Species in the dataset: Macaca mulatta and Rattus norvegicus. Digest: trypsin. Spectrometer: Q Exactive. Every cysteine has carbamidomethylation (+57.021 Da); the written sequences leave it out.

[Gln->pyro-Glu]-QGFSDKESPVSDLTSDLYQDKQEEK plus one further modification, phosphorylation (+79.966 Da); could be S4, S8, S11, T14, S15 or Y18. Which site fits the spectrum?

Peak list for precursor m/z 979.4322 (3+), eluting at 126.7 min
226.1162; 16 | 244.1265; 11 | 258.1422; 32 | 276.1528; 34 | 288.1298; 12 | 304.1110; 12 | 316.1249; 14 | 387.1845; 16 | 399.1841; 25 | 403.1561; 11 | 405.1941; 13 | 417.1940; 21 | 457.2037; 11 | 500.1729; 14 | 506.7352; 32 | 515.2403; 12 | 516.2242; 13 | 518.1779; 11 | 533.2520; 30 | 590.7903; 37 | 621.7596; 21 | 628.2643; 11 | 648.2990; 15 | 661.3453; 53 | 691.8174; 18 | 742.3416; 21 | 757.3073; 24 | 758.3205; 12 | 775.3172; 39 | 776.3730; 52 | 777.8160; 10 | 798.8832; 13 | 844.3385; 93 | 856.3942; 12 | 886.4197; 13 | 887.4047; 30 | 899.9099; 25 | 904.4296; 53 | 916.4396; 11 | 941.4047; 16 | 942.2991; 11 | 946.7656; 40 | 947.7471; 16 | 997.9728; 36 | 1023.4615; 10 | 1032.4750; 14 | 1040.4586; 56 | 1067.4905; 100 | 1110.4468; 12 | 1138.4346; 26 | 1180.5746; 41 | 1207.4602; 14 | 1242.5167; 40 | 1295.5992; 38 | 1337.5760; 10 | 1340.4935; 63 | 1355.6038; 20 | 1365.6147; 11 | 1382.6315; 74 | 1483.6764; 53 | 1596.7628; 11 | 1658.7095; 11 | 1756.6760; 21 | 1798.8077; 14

The site is S8, that is, [Gln->pyro-Glu]-QGFSDKES[Phospho]PVSDLTSDLYQDKQEEK. Ion evidence (y15^2 at 899.9099, y17^2 at 997.9728 and b10 at 1138.4346) fits S8, not S11. The observation of b4 at 403.1561, b5 at 518.1779 and b7 at 775.3172 is consistent with S8 and inconsistent with S4. S8 accounts for y17^2 at 997.9728, b12 at 1340.4935 and y12 at 1483.6764, which T14 cannot do.

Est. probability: 99%
Identified fragments:
| m/z | ion |
|---|---|
| 244.1265 | internal-DK |
| 258.1422 | y2-H2O |
| 276.1528 | y2 |
| 288.1298 | a3 |
| 304.1110 | internal-TSD |
| 316.1249 | b3 |
| 387.1845 | y3-H2O |
| 399.1841 | internal-PVSD |
| 403.1561 | b4 |
| 405.1941 | y3 |
| 417.1940 | internal-SDLT |
| 500.1729 | b5-H2O |
| 515.2403 | y4-H2O |
| 516.2242 | y4-NH3 |
| 518.1779 | b5 |
| 533.2520 | y4 |
| 590.7903 | y9^2 |
| 621.7596 | b12-H3PO4^2 |
| 628.2643 | b6-H2O |
| 648.2990 | y10^2 |
| 661.3453 | y5 |
| 691.8174 | y11^2 |
| 742.3416 | y12^2 |
| 757.3073 | b7-H2O |
| 775.3172 | b7 |
| 776.3730 | y6 |
| 777.8160 | b14^2 |
| 798.8832 | y13^2 |
| 844.3385 | b8-H3PO4 |
| 856.3942 | y14^2 |
| 886.4197 | y7-H2O |
| 887.4047 | y7-NH3 |
| 899.9099 | y15^2 |
| 904.4296 | y7 |
| 946.7656 | p-H3PO4^3 |
| 997.9728 | y17^2 |
| 1032.4750 | y18-H3PO4^2 |
| 1040.4586 | b10-H3PO4 |
| 1067.4905 | y8 |
| 1110.4468 | a10 |
| 1138.4346 | b10 |
| 1180.5746 | y9 |
| 1207.4602 | b11-H2O |
| 1242.5167 | b12-H3PO4 |
| 1295.5992 | y10 |
| 1340.4935 | b12 |
| 1355.6038 | b13-H3PO4 |
| 1365.6147 | y11-NH3 |
| 1382.6315 | y11 |
| 1483.6764 | y12 |
| 1596.7628 | y13 |
| 1658.7095 | b16-H3PO4 |
| 1756.6760 | b16 |
| 1798.8077 | y15 |